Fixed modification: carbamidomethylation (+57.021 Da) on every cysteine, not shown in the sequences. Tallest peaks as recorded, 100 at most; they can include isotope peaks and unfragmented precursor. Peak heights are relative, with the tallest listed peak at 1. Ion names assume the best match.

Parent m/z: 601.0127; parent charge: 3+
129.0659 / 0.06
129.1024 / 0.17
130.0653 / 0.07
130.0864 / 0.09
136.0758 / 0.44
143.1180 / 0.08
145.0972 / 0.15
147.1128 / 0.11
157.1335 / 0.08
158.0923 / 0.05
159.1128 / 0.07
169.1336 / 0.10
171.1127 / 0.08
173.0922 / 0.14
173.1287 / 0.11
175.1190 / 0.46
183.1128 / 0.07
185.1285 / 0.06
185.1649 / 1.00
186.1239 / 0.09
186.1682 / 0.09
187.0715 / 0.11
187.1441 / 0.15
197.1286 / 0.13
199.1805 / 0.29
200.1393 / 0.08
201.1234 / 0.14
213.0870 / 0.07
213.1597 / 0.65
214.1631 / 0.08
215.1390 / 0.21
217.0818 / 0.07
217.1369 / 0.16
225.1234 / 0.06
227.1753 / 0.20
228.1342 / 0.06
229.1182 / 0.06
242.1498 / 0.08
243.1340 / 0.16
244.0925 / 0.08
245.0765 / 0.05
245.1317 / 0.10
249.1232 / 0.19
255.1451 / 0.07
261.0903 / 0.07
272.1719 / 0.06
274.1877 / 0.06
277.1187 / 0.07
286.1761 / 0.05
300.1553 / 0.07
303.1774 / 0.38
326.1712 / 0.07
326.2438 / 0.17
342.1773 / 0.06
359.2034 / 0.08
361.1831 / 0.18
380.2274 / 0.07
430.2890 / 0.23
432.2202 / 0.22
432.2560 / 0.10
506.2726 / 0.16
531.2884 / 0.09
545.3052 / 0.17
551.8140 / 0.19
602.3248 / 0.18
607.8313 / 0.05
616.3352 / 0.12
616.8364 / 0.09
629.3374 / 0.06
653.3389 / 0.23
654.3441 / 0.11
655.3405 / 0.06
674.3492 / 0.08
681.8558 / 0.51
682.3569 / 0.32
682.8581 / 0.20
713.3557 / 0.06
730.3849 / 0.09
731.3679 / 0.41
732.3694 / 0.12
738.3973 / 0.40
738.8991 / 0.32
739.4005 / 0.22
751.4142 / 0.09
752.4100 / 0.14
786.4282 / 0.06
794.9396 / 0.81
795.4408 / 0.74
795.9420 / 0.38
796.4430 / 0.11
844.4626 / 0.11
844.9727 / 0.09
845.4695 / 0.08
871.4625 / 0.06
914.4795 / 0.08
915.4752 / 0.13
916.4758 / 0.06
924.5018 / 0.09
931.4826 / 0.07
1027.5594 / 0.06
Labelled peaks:
m/z 158.09: y1-NH3
m/z 175.12: y1
m/z 185.16: a2
m/z 186.17: a2 iso1
m/z 213.16: b2
m/z 214.16: b2 iso1
m/z 326.24: b3
m/z 380.23: y6 2+
m/z 430.29: y3
m/z 551.81: y9 2+
m/z 616.34: y10 2+
m/z 616.84: y10 2+ iso1
m/z 629.34: y5-NH3
m/z 681.86: y11 2+
m/z 682.36: y11 2+ iso1
m/z 682.86: y11 2+ iso2
m/z 738.40: y12 2+
m/z 738.90: y12 2+ iso1
m/z 739.40: y12 2+ iso2
m/z 786.43: y13-NH3 2+
m/z 794.94: y13 2+
m/z 795.44: y13 2+ iso1
m/z 795.94: y13 2+ iso2
m/z 796.44: y13 2+ iso3
m/z 871.46: y7-NH3
Top hit: LVLLMETLELTDVRR, probability 99%
Modifications: none
Formula: C79H141N21O24S
Precursor error: -0.9 ppm
Explained intensity: 46%
Bonds covered: 8 of 14
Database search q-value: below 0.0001
From protein: Histidine--tRNA ligase (hisS, B6EGY8)
Observed mass: 1800.016 Da

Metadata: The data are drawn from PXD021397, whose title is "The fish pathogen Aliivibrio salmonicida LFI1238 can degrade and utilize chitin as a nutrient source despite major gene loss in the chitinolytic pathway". The sample is from Aliivibrio salmonicida LFI1238. Experimental condition: strain: LFI1238; medium: minimal medium with 1% beta-chitin as sole carbon source; time: mid-exponential phase. Protease: trypsin. Setup: Q Exactive, HCD.